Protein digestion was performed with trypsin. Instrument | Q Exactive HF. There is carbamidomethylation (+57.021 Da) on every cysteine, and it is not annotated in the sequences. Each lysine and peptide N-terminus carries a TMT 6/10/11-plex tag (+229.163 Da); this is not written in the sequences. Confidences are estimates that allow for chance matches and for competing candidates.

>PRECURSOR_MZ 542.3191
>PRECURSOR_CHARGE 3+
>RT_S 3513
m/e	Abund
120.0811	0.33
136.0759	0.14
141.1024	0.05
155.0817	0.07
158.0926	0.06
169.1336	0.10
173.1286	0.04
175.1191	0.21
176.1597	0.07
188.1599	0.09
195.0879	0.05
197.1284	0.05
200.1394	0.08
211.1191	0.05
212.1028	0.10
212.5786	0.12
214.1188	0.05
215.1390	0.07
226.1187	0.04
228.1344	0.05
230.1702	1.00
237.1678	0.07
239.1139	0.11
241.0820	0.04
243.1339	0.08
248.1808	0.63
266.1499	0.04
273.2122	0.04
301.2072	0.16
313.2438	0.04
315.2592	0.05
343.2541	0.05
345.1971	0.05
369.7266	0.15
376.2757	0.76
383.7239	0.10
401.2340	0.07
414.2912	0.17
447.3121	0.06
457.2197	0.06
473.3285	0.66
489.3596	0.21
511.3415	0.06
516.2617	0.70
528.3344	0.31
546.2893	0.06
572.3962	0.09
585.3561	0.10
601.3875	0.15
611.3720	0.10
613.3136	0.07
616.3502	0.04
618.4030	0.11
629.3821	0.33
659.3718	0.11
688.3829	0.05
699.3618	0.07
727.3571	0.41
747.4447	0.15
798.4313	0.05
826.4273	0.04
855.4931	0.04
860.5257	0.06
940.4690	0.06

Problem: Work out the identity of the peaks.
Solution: 230.17 cleaved tag; 237.17 y2^2; 376.28 y1; 401.23 b2; 473.33 y2; 516.26 b3; 572.40 y3; 613.31 b4; 699.36 a5; 727.36 b5; 798.43 a6; 826.43 b6; 940.47 b7

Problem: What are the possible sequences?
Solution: GNDPNVNIVPK
Confidence: confident

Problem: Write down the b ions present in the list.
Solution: b2, b3, b4, b5, b6 and b7.